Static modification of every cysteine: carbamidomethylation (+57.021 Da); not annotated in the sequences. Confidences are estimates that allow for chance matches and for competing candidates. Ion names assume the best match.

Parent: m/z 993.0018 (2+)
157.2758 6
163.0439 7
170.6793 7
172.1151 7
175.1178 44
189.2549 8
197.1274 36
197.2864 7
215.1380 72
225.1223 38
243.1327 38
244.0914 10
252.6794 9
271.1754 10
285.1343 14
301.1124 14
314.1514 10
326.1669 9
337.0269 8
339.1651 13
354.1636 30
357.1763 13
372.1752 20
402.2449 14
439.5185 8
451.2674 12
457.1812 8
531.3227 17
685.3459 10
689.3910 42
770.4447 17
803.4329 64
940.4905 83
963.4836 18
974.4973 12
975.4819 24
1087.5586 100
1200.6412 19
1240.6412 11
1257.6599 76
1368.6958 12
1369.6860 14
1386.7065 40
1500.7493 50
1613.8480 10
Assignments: {"1087.56": "y10", "940.49": "y9", "1257.66": "y12", "215.14": "a2", "803.43": "y8", "1500.75": "y14", "175.12": "y1", "689.39": "y7", "1386.71": "y13", "225.12": "b2-H2O", "243.13": "b2", "354.16": "b3-H2O", "372.18": "b3", "1200.64": "y11", "531.32": "y5", "285.13": "int. FH", "1369.69": "y13-NH3", "301.11": "int. NEG", "357.18": "int. ELN", "339.17": "int. ELN-H2O", "1368.70": "y13-H2O", "1240.64": "y12-NH3", "244.09": "int. NE", "685.35": "y13-NH3 2+", "271.18": "y2-NH3"}
Assignment: EIELNEGLFHNGTGSVIR
Conf.: high
Modifications: none
Calculated monoisotopic mass: 1984.0014 Da
Matched intensity: 78%
Measured neutral mass: 1983.989 Da
Order not fixed by the main ion series: E1-I2, G12-T13, G14-I17

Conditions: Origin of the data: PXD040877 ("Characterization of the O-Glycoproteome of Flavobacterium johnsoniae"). Species sampled: Flavobacterium johnsoniae UW101. The proteins underwent trypsin digestion. The measurements were made on Orbitrap Fusion Lumos.